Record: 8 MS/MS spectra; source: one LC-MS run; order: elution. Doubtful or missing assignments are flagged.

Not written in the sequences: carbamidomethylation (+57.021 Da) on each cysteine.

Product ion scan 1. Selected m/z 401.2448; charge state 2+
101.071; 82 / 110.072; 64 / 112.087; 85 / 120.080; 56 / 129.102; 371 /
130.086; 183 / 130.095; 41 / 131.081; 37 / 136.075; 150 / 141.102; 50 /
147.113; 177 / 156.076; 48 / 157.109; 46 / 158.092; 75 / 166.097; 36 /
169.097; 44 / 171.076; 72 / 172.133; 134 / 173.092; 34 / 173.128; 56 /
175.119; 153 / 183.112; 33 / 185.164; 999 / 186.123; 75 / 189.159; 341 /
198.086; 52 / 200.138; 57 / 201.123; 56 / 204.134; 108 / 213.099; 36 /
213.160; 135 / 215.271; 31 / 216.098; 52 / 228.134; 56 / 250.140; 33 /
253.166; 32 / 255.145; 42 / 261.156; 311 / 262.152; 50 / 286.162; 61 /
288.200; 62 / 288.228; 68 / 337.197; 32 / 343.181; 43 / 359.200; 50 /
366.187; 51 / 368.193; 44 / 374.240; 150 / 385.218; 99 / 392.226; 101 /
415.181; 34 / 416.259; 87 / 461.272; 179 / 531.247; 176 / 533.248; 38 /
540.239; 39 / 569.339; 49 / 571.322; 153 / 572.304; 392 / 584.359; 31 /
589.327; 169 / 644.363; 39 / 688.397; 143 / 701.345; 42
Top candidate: LVQSLGGK
ID confidence: 99%
Molecular formula: C35H64N10O11
Annotated peaks:
a2	185.164
y6-NH3	572.304
y1-H2O	129.102
y3	261.156
y1-NH3	130.086
y5	461.272
y1	147.113
y6	589.327
y6-H2O	571.322
y4	374.240
y7	688.397
b2	213.160
y2	204.134
immonium Q	101.071
y2-H2O	186.123
y6-H2O++	286.162
internal VQ-CO	200.138
internal VQ	228.134
internal SL-CO	173.128
internal SL	201.123
internal QS-H2O	198.086
internal QS	216.098
internal SL-H2O	183.112

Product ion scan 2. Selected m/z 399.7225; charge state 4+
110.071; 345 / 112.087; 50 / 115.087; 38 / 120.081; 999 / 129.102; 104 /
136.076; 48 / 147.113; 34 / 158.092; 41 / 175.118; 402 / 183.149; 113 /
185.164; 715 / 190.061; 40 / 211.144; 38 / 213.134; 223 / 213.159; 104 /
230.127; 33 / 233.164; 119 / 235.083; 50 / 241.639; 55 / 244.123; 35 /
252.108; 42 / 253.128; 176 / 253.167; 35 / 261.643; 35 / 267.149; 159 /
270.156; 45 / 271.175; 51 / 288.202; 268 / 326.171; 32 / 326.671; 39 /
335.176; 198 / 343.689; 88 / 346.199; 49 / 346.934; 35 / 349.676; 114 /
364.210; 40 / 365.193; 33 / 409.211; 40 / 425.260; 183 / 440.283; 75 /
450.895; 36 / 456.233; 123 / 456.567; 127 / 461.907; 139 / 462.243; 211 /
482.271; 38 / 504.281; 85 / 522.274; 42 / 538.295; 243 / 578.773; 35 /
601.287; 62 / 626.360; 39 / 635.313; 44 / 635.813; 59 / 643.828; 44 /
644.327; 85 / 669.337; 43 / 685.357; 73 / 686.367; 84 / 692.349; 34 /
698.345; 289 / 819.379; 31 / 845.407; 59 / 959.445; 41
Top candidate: IVPLRDTDFNHLR
ID confidence: 95%
Molecular formula: C71H114N22O20
Annotated peaks:
immonium F	120.081
a2	185.164
y1	175.118
immonium H	110.071
internal PLRDTD	698.345
y2	288.202
y3++	213.134
y11+++ isotope	462.243
y5-NH3++	335.176
y3	425.260
y11+++	461.907
internal PL-CO	183.149
b2	213.159
y5++	343.689
y5	686.367
y10-NH3++ isotope	635.813
y2-NH3	271.175
immonium R-NH3	112.087
y4++	270.156
y10-NH3++	635.313
y10++	643.828
internal NH	252.108
y4-NH3	522.274
y1-NH3	158.092
internal PL	211.144
internal PLRD	482.271
y4-NH3++	261.643
y9-NH3++	578.773
internal NHL	365.193

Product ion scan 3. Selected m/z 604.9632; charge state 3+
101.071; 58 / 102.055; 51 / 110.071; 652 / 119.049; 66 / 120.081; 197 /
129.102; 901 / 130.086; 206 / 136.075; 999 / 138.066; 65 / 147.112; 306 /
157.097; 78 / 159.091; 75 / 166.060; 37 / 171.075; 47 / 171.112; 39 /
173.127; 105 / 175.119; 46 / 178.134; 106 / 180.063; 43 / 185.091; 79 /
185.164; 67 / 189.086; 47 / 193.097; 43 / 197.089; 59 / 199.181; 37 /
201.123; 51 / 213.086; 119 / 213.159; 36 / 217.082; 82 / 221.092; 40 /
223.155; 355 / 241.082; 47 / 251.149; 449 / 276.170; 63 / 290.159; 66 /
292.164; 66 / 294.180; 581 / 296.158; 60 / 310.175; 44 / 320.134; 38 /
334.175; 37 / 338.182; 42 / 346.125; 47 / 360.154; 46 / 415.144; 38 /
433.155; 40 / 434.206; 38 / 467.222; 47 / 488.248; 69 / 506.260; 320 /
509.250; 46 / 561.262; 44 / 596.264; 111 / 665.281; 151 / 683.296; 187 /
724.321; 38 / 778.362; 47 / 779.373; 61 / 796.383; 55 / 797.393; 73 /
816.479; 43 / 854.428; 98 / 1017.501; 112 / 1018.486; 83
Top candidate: none found

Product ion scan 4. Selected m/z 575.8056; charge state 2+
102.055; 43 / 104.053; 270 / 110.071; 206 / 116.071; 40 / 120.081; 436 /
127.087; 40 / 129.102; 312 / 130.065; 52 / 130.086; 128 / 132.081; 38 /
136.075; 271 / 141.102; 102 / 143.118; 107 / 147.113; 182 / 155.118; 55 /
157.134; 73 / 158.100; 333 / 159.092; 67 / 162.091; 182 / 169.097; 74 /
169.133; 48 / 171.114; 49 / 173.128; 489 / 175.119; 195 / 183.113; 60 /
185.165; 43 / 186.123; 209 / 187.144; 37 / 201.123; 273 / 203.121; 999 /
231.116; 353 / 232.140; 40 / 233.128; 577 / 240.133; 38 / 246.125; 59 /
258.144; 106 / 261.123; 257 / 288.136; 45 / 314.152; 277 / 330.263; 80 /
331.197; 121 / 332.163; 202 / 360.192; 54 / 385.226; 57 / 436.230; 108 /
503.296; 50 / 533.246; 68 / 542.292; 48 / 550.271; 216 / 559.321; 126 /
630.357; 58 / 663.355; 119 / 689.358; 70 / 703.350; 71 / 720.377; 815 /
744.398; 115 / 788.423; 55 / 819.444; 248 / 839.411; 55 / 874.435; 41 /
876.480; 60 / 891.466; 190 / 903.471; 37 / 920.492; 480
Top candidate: MVTVGINGFGR
ID confidence: 99%
Molecular formula: C50H83N15O14S
Annotated peaks:
a2	203.121
y7	720.377
internal VT-CO	173.128
y9	920.492
immonium F	120.081
b2	231.116
b3-H2O	314.152
internal VT	201.123
immonium M	104.053
y8	819.444
y5	550.271
b3	332.163
y1	175.119
y6	663.355
y4	436.230
internal GI-CO	143.118
internal TVG	258.144
y7-NH3	703.350
y5-NH3	533.246
internal VT-H2O	183.113
internal GI	171.114
y2	232.140
internal TVG-H2O	240.133
y9-NH3	903.471

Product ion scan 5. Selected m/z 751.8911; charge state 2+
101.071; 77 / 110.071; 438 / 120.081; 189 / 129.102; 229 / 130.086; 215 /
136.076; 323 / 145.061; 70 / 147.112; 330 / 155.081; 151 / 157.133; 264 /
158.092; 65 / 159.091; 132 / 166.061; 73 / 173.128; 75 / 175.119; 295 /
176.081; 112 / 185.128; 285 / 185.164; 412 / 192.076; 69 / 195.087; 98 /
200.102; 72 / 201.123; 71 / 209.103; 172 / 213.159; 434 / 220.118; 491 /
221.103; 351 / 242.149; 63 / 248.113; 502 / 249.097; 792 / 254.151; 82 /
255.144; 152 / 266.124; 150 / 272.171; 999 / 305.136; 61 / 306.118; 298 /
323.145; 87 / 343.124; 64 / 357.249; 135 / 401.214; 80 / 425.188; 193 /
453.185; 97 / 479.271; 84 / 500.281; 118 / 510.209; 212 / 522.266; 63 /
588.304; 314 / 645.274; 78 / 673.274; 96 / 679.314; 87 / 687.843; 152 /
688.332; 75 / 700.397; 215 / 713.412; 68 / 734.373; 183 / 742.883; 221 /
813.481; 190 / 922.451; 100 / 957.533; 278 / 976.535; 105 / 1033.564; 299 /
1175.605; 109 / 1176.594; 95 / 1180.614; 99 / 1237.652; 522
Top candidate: QHGFAYVSIVEPR
ID confidence: 99%
Molecular formula: C69H103N19O19
Annotated peaks:
y2	272.171
b2-NH3	249.097
y11	1237.652
b2-H2O	248.113
immonium H	110.071
internal IV	213.159
internal IV-CO	185.164
immonium Y	136.076
y9	1033.564
b3-NH3	306.118
y1	175.119
precursor-H2O++	742.883
y6	700.397
immonium F	120.081
y2-NH3	255.144
b2	266.124
y4	500.281
internal HG	195.087
b4-NH3	453.185
b3	323.145
y3	401.214
a1	101.071
internal SI-CO	173.128
internal SI	201.123
y1-NH3	158.092
b3-H2O	305.136

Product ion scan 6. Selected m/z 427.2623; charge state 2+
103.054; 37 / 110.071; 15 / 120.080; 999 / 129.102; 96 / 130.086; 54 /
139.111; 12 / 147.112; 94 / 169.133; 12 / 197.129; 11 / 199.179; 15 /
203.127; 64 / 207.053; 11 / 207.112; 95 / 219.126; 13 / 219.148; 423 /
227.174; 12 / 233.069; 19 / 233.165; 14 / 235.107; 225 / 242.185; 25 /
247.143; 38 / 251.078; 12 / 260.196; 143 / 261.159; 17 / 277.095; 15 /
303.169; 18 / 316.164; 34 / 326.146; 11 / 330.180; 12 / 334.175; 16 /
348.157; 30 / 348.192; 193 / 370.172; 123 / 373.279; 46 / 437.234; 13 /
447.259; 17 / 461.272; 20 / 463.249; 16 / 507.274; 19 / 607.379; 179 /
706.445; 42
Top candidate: no peptide assigned

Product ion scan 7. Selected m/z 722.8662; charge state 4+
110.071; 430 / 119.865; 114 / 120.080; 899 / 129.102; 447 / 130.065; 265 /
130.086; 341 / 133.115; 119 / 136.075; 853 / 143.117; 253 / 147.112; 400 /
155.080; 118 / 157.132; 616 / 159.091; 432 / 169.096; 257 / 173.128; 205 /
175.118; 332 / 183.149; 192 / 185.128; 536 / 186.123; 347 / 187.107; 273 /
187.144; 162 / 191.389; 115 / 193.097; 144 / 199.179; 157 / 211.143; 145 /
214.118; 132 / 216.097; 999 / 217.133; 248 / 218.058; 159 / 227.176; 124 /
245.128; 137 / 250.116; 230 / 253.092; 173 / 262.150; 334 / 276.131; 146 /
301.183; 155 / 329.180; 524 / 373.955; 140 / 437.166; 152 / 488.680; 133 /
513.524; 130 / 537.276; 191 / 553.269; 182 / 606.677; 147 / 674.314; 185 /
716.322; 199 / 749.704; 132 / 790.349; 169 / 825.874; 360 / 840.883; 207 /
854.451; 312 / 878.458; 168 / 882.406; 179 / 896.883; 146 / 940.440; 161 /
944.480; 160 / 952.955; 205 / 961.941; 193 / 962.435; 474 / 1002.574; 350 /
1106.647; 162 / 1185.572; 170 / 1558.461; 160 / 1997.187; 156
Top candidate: no peptide assigned

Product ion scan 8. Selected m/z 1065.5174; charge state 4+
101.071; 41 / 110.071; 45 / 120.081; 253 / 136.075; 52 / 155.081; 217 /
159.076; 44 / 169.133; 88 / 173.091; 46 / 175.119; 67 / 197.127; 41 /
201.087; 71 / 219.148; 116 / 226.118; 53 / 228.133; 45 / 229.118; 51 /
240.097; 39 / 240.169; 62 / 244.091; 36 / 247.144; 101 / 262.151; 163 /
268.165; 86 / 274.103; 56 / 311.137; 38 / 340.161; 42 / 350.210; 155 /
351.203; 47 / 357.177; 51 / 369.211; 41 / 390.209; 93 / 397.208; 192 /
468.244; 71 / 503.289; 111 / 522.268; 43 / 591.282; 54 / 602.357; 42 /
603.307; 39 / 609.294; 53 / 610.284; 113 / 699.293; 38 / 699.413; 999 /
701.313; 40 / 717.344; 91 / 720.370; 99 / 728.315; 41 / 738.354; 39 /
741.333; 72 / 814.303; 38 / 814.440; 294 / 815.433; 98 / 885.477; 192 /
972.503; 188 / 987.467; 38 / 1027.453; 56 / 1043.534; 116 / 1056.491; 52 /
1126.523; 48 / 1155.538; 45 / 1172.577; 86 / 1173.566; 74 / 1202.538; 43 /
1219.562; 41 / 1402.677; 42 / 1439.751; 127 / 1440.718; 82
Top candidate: FVLNENPQNYFAEVEQAAFSPSHTVPGIEASADPVLQSR
ID confidence: 90%
Molecular formula: C190H284N50O62
Annotated peaks:
y6	699.413
y7	814.440
immonium F	120.081
internal PG	155.081
y8	885.477
internal PGIE	397.208
y9	972.503
y2	262.151
y6++	350.210
y14	1439.751
a2	219.148
y10	1043.534
y4	503.289
b2	247.144
y14++	720.370
y3	390.209
b6	717.344
internal VP-CO	169.133
y11	1172.577
internal PGI	268.165
internal AE	201.087
internal PGIEA	468.244
y1	175.119
internal SAD	274.103
internal PQ	226.118
immonium Y	136.075
b9	1056.491
internal EV	229.118
internal AE-CO	173.091
immonium H	110.071
y11-NH3	1155.538
internal LN	228.133
internal AS	159.076
y10++	522.268
b10-NH3	1202.538
internal NPQ	340.161
y5	602.357
y27-H2O++	1402.677
internal VP	197.127
immonium Q	101.071
b10	1219.562
b5	603.307
internal YF	311.137
internal NE	244.091

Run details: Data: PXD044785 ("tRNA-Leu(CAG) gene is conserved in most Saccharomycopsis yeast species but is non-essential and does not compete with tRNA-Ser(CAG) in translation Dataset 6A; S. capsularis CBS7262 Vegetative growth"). Species sampled: Saccharomycopsis capsularis. Cells scraped from YPD agar; Preomics iST lysis, LysC/trypsin digestion, optional iST column fractionation; C18 nanoLC (60 min for fractions, 180 min for whole lysate) on Q Exactive, DDA top-12 HCD. The sample: strain: CBS7262; material: cells; time: vegetative growth, 3 days; medium: YPD agar. The enzyme used for digestion was trypsin. The mass spectrometer used was Q Exactive, with HCD as the fragmentation method.